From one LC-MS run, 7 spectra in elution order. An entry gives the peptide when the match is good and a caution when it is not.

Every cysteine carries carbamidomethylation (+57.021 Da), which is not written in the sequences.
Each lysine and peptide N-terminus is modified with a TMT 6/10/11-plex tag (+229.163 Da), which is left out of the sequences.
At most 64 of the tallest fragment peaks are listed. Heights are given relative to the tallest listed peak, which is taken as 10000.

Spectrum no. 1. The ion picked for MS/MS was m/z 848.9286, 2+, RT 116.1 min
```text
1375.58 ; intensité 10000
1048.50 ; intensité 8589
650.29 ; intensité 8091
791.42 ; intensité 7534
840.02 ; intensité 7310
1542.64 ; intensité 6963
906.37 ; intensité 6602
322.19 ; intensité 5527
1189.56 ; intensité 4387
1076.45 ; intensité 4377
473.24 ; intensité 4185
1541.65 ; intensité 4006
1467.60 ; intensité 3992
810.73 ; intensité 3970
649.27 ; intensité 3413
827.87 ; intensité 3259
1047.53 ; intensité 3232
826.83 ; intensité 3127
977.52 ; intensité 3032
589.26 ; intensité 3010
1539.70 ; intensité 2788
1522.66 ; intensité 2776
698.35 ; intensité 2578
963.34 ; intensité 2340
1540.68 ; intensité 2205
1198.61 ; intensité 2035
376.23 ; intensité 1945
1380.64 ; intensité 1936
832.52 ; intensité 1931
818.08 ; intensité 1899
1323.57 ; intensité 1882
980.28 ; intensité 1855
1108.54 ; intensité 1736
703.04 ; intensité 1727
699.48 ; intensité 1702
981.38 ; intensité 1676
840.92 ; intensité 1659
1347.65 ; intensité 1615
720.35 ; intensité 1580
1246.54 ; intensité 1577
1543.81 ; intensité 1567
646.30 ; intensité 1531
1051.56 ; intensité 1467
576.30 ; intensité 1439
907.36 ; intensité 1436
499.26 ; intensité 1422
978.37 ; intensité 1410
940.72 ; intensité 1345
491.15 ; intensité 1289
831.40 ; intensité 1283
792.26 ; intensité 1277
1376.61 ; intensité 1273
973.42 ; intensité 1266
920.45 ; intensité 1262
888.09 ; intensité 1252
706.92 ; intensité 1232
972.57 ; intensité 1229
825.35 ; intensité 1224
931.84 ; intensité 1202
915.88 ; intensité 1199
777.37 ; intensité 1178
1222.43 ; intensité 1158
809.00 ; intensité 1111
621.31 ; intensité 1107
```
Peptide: SGTNMGEGLLGEFR [0.99]
Peak assignments:
ion	m/z
y2	322.19
y5	621.31
y7	791.42
y8	920.45
y9	977.52
y10	1108.54
y11	1222.43
y12	1323.57
y13	1380.64
b4	589.26
b5	720.35
b6	777.37
b7	906.37
b8	963.34
b9	1076.45
b10	1189.56
b11	1246.54
b12	1375.58
b13	1522.66
y4-NH3	491.15
a12	1347.65
precursor-H2O^2+	840.02
y7 M+1	792.26
b7 M+1	907.36
y9 M+1	978.37
b12 M+1	1376.61

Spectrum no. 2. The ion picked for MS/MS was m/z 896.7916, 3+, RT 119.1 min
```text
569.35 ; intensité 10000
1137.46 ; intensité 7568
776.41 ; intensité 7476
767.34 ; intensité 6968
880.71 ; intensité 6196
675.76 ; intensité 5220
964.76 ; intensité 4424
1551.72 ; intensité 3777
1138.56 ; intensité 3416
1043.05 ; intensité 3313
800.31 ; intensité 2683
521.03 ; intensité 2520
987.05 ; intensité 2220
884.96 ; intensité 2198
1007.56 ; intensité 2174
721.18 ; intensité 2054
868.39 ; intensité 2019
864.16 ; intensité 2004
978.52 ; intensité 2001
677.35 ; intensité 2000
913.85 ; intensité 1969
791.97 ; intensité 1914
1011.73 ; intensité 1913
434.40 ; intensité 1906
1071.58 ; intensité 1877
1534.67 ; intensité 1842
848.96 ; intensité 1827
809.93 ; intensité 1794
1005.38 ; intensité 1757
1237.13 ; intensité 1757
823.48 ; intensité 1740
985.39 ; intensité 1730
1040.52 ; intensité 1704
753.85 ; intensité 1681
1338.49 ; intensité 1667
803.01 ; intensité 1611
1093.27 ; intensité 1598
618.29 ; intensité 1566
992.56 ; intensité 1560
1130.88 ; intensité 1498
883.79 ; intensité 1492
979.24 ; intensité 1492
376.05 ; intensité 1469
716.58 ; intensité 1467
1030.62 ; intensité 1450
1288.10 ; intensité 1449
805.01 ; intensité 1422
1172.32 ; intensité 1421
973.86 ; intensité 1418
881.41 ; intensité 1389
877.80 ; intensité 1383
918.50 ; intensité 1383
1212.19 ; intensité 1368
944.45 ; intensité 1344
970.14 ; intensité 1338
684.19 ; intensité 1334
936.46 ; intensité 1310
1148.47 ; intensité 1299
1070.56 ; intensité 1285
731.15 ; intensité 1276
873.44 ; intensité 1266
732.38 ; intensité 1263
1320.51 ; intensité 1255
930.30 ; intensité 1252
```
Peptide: QLLHLCLQDGGSPPGPGDLAEER [0.90]
Peak assignments:
ion	m/z
y10	1040.52
y11	1137.46
y11^2+	569.35
y14	1338.49
b8^2+	618.29
b9^2+	675.76
b12	1551.72
b12^2+	776.41
b14^2+	873.44
b17^2+	979.24
b19^2+	1093.27
y8-H2O	868.39
b12-H2O^2+	767.34
b17-H2O^2+	970.14
y11 M+1	1138.56

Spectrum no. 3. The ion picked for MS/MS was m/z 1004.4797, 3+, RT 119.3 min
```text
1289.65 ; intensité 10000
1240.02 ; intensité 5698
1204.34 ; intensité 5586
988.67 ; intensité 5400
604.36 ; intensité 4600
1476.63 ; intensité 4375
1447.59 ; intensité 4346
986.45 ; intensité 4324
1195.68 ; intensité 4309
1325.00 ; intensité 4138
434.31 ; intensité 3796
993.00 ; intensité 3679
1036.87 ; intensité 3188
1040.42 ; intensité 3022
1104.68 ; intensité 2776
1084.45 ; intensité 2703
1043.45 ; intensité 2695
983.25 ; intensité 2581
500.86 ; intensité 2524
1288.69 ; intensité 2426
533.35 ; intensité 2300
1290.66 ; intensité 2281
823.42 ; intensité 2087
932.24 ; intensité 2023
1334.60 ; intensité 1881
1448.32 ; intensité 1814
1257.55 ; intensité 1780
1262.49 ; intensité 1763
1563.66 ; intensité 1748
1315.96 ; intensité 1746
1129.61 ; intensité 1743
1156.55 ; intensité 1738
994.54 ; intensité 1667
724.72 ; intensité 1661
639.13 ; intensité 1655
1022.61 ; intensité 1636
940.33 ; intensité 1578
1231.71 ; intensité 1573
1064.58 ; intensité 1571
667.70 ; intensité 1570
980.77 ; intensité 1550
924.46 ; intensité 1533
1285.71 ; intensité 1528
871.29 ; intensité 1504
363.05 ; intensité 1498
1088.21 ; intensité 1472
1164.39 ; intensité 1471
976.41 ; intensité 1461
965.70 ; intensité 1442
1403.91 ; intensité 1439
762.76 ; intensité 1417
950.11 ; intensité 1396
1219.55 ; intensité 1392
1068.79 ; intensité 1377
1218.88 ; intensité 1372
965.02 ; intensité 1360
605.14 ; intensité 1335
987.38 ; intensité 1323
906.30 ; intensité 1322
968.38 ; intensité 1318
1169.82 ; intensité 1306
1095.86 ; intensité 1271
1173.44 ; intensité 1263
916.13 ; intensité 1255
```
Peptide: GAGAASSTDSLDTLSNGPEGCMVAVATSR [0.90]
Peak assignments:
ion	m/z
y4	434.31
y5	533.35
y6	604.36
y9	994.54
y13	1334.60
y14^2+	724.72
b12	1262.49
b14	1476.63
b15	1563.66
b23^2+	1204.34
b24^2+	1240.02
b25^2+	1289.65
b26^2+	1325.00
b11-H2O	1129.61
b23-H2O^2+	1195.68

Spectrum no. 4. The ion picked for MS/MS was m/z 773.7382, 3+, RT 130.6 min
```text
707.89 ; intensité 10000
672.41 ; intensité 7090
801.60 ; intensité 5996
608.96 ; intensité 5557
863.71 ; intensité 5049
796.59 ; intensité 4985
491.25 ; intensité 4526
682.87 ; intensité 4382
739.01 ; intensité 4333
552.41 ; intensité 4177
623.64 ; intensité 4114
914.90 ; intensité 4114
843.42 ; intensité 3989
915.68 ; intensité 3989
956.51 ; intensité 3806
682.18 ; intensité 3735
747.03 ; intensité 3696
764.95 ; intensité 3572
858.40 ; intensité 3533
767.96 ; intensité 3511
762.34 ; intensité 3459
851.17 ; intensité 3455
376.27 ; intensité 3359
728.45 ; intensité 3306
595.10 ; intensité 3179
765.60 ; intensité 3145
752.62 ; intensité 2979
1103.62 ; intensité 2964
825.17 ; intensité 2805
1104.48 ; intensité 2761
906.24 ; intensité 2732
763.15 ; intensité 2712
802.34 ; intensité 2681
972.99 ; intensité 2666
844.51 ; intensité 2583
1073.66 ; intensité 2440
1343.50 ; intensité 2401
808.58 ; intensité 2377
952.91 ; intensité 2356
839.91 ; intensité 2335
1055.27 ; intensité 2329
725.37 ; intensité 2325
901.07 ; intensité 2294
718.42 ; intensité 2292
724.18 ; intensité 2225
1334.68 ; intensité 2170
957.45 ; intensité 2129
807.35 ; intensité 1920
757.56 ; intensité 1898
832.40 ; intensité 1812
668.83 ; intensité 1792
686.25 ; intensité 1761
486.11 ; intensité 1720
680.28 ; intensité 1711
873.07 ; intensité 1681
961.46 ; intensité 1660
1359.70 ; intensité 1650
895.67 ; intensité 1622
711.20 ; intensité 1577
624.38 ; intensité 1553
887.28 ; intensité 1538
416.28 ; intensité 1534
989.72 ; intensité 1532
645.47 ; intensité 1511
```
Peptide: EGSFHSNDLFLDAQLLQR [0.90]
Peak assignments:
ion	m/z
y6	728.45
y7	843.42
y8	956.51
y9	1103.62
b10^2+	682.18
b11^2+	739.01
b12^2+	796.59
y3 or b2	416.28
y9^2+ or b8^2+	552.41
y10^2+ or b9^2+	608.96
y16^2+ or b15^2+	952.91
precursor-H2O^3+	767.96
y7 M+1	844.51
y8 M+1	957.45

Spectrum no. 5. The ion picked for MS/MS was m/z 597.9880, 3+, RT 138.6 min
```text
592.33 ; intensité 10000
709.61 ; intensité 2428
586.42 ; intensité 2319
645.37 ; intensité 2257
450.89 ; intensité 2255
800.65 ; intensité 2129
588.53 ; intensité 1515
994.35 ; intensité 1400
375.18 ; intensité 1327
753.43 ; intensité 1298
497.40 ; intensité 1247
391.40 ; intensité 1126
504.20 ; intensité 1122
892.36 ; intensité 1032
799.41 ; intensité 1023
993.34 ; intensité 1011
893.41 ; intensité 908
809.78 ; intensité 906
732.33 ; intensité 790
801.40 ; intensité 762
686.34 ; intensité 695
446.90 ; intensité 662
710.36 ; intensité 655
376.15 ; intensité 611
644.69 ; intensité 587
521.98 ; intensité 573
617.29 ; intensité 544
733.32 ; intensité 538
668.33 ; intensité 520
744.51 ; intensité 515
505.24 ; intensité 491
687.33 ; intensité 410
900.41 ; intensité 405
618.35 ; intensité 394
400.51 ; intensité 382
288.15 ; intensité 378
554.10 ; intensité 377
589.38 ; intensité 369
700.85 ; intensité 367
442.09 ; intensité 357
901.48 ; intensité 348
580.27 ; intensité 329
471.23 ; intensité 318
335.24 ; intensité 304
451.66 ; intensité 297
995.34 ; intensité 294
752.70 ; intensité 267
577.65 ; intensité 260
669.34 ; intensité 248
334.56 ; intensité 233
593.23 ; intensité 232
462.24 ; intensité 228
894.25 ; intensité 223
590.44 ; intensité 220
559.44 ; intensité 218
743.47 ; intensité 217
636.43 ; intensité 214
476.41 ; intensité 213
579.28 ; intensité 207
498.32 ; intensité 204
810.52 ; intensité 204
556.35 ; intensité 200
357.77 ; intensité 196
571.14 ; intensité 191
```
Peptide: QLQSLTCDLESLR [0.99]
Peak assignments:
ion	m/z
y2	288.15
y3	375.18
y4	504.20
y5	617.29
y6	732.33
y7	892.36
y8	993.34
y8^2+	497.40
b2	471.23
b4	686.34
b5	799.41
b6	900.41
b6^2+	450.89
b12^2+	809.78
b4-H2O	668.33
b12-H2O^2+	800.65
b8^2+ or y10-H2O^2+	588.53
precursor-H2O^3+	592.33
y4 M+1	505.24
b4 M+1	687.33

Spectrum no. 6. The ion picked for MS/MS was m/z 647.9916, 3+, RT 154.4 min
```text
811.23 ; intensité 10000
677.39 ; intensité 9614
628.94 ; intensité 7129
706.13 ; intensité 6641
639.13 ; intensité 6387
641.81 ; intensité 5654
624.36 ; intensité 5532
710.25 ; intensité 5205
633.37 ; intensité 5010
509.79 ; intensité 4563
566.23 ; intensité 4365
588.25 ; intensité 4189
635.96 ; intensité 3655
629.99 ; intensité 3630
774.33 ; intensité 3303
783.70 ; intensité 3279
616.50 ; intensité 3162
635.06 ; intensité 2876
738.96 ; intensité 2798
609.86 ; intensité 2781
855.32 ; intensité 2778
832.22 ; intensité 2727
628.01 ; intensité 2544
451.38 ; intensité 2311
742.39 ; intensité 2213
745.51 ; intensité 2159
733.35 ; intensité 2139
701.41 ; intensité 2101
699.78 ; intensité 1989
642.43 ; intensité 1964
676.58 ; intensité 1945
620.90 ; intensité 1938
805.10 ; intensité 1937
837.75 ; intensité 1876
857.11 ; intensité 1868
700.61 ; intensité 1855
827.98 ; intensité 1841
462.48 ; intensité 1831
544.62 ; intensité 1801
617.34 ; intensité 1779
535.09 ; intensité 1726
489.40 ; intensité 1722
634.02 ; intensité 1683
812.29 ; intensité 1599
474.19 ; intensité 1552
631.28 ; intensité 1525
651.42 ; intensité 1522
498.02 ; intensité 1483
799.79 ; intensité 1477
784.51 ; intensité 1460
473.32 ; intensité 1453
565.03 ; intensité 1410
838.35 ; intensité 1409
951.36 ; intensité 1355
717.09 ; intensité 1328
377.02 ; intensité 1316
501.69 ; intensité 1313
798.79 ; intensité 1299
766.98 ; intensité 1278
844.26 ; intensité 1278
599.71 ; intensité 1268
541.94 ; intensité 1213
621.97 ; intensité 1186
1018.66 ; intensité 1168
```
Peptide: VNEIGIYLTDCMER [0.90]
Peak assignments:
ion	m/z
y5	710.25
y6	811.23
b5	742.39
b6	855.32
b7	1018.66
b7^2+	509.79
b8^2+	566.23
y6 M+1	812.29

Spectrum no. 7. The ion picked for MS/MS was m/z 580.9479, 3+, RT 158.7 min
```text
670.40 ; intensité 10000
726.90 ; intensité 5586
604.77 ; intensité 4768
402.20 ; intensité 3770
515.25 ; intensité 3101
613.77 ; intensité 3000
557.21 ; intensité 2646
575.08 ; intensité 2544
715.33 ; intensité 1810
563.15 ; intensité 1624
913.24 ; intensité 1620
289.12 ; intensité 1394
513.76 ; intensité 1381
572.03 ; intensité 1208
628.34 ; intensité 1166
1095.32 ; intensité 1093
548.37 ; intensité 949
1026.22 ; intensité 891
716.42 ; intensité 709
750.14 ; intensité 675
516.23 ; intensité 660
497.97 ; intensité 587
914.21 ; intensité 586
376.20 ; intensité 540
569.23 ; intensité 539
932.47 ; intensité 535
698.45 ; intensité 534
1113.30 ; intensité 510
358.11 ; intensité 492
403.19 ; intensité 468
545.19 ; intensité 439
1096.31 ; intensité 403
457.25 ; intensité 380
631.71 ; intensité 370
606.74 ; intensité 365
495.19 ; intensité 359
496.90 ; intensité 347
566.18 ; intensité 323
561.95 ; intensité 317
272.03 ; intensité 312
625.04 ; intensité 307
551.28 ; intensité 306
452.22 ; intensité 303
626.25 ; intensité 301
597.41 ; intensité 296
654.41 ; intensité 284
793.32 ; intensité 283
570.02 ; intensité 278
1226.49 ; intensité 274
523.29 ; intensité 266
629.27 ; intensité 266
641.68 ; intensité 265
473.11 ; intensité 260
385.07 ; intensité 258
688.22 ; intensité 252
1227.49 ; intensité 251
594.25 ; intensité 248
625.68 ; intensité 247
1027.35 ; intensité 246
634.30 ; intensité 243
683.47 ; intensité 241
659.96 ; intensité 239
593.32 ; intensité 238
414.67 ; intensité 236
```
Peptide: GLDHSSSWQDHSR [0.80]
Peak assignments:
ion	m/z
y6^2+	414.67
y9^2+	545.19
y10	1226.49
y10^2+	613.77
b3	515.25
b7	913.24
b7^2+	457.25
y10-H2O^2+	604.77
precursor-H2O^3+	575.08
b3 M+1	516.23
b7 M+1	914.21

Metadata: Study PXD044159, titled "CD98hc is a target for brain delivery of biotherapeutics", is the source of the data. Organism(s): Homo sapiens. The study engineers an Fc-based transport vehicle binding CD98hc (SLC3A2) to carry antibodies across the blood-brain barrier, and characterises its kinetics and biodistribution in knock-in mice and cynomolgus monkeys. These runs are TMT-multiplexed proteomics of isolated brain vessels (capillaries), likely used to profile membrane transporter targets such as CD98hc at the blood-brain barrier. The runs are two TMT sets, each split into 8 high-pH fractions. The digesting enzyme was trypsin. Instrument: Orbitrap Fusion (fragmentation by CID). MS2 resolution: low (0.5 m/z tolerance).